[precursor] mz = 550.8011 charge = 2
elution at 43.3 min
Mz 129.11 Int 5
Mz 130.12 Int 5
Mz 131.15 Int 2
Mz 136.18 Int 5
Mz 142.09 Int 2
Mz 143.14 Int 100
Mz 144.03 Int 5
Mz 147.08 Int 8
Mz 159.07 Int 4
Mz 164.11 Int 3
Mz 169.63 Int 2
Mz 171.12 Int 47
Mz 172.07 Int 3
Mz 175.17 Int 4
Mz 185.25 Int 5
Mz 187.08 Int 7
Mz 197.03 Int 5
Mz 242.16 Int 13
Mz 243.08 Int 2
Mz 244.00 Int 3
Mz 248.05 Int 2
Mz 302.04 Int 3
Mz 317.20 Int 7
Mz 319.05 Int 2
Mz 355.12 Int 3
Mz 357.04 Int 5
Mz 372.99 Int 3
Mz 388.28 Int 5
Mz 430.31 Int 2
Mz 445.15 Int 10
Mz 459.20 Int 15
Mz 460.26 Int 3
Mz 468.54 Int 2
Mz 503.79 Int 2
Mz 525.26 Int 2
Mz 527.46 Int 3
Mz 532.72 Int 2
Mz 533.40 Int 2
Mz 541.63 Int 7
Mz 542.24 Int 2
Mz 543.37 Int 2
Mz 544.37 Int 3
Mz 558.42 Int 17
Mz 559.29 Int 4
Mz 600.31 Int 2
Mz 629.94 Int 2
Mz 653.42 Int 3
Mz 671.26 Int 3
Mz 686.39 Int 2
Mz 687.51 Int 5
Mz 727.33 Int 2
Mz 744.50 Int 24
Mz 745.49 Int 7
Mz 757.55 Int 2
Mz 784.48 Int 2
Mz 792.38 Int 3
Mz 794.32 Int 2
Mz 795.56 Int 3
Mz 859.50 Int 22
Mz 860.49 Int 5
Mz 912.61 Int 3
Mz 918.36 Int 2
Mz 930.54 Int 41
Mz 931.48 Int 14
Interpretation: GIADGEVAAGIK
How sure: high, 99%
Calculated mass: 1099.5873 Da
Mass error: +0.3 ppm
Explained intensity: 72%
Peak identities: y1 (147.08), y3 (317.20), y4 (388.28), y5 (459.20), y6 (558.42), y7 (687.51), y8 (744.50), y9 (859.50), y10 (930.54), b2 (171.12), b3 (242.16), b9 (784.48), y1-H2O (129.11), b6-H2O (525.26), a2 (143.14), y5 isotope (460.26), y6 isotope (559.29), y8 isotope (745.49), y9 isotope (860.49), y10 isotope (931.48)

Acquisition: Organism: Methylorubrum extorquens PA1. Recorded for this sample: strain: PA1; material: bacterial cells. Proteins were proteolysed with trypsin. Instrument = Orbitrap Fusion; fragmentation = HCD. MS2 resolution: low (0.5 m/z tolerance).